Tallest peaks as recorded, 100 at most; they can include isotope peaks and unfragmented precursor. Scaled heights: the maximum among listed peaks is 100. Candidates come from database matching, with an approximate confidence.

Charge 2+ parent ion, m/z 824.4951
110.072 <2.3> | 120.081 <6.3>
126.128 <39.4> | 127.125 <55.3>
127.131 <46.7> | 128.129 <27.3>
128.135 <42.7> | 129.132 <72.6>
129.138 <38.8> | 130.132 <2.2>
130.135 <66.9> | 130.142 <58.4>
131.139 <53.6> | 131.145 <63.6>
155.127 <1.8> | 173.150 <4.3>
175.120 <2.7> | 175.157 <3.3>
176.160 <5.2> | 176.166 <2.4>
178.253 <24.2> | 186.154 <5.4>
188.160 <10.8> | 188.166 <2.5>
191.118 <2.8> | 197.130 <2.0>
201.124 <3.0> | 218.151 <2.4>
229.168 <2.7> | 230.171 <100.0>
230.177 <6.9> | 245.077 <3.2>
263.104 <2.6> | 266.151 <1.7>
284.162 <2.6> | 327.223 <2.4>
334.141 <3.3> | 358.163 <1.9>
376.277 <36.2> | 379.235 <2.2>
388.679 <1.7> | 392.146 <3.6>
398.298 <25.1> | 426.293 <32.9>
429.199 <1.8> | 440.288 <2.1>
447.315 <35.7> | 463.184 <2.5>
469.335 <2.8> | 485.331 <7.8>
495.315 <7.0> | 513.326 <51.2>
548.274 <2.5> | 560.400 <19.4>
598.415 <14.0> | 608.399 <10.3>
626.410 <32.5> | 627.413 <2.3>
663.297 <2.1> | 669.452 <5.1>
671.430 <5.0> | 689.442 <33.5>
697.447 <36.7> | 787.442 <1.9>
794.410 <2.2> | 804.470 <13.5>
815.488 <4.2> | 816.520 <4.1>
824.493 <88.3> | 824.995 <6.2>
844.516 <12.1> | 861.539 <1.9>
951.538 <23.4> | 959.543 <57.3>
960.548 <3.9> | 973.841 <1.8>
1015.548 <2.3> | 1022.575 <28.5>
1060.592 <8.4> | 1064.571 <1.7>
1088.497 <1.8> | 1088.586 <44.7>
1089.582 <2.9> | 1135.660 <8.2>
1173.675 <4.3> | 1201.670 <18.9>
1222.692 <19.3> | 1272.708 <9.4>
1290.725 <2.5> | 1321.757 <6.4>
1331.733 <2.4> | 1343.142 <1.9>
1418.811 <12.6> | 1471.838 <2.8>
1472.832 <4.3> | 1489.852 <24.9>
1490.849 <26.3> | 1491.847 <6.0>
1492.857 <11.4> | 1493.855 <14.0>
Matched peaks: 120.081: immonium F; 126.128: tag reporter; 127.125: tag reporter; 127.131: tag reporter; 128.129: tag reporter; 128.135: tag reporter; 129.132: tag reporter; 129.138: tag reporter; 130.132: tag reporter; 130.135: tag reporter; 130.142: tag reporter; 131.139: tag reporter; 131.145: tag reporter; 201.124: SL internal; 230.171: intact tag; 245.077: DE internal; 263.104: FD internal; 327.223: b1; 334.141: AFD internal; 358.163: DEI internal; 376.277: y1; 392.146: FDE internal; 398.298: a2; 426.293: b2; 429.199: DEIA internal; 447.315: y2; 463.184: AFDE internal; 485.331: a3; 495.315: b3-H2O; 513.326: b3; 560.400: y3; 598.415: a4; 608.399: b4-H2O; 626.410: b4; 627.413: b4 13C; 669.452: a5; 671.430: y4-H2O; 689.442: y4; 697.447: b5; 787.442: y5-NH3; 804.470: y5; 815.488: parent-H2O++; 816.520: a6; 824.493: parent++; 824.995: parent++ 13C; 844.516: b6; 951.538: y6; 959.543: b7; 960.548: b7 13C; 1022.575: y7; 1060.592: a8; 1088.586: b8; 1089.582: b8 13C; 1135.660: y8; 1173.675: a9; 1201.670: b9; 1222.692: y9; 1272.708: b10; 1321.757: y10
Top hit: [TMT6plex]-PVSLAFDEIAK[TMT6plex], 99%
Modified residues: a TMT 6/10/11-plex tag on the N-terminus and a TMT 6/10/11-plex tag on K11; Theoretical neutral mass: 1646.9649 Da; Cleavages seen: 10 of 10; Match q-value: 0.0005; Source protein: DNA-directed RNA polymerase subunit omega (rpoZ, B8FSC1); Residues the ladder does not order: none

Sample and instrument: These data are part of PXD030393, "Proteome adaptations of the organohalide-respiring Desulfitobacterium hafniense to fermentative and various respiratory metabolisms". Sample species: Desulfitobacterium hafniense DCB-2. Enzyme: trypsin. Instrument: Orbitrap Fusion Lumos; fragmentation: HCD.